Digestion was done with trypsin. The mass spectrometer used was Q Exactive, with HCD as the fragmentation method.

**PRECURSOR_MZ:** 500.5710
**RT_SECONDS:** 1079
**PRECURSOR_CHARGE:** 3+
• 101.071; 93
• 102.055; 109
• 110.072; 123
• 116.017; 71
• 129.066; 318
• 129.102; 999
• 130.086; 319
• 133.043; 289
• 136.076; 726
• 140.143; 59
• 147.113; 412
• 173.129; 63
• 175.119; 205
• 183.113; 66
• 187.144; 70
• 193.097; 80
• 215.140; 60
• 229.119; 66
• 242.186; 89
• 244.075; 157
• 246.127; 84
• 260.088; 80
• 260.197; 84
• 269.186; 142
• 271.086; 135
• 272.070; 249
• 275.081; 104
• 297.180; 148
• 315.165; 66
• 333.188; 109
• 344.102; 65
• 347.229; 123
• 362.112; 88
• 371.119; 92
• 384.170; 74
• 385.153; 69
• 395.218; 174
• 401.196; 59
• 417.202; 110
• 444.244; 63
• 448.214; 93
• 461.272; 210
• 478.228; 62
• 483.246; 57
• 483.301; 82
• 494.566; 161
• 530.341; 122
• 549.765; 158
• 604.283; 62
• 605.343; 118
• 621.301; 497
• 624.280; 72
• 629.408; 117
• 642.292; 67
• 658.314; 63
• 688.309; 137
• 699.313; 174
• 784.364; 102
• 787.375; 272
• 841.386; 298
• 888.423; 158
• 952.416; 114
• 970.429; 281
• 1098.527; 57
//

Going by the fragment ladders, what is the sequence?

Precursor record: m/z 500.5710 | charge 3+ | neutral mass 1498.691 Da.

From the C-terminus, the y series, with water plus one proton (19.018) as its origin:
y1 147.113: +128.095 = K
y2 260.197: +113.084 = L/I
y3 347.229: +87.032 = S
y4 461.272: +114.043 = N
y5 621.301: +160.029 = C(+57.02)
y6 784.364: +163.063 = Y
y7 841.386: +57.022 = G
y8 970.429: +129.043 = E
y9 1098.527: +128.098 = K
Difference between MH+ and the last y ion: 401.17 = residues not identified by this step

Combined: [401.17]KEGYC(cam)NSLK. These steps give only the mass of each gap. Mass does not tell L from I, so L stands for either.

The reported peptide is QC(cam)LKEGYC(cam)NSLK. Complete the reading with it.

The gap of 401.17 is QC(cam)L, calculated 401.173.
The whole peptide comes to 1498.691 Da, against 1498.691 measured.

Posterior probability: 0.99
Fragment annotation: 147.113 y1 +K; 260.197 y2 +L; 347.229 y3 +S; 461.272 y4 +N; 621.301 y5 +C(cam); 784.364 y6 +Y; 841.386 y7 +G; 970.429 y8 +E; 1098.527 y9 +K; 549.765 y9++; 129.102 y1-H2O; 130.086 y1-NH3; 242.186 y2-H2O; 444.244 y4-NH3; 952.416 y8-H2O; 271.086 b2-H2O; 272.070 b2-NH3; 384.170 b3-H2O; 385.153 b3-NH3; 642.292 b5-NH3; 699.313 b6-NH3; 101.071 a1; 494.566 precursor-H2O+++; 275.081 internal-C(cam)N; 315.165 internal-KEG; 344.102 internal-C(cam)NS-H2O; 362.112 internal-C(cam)NS; 478.228 internal-KEGY; 102.055 imm. E; 133.043 imm. C(cam); 136.076 imm. Y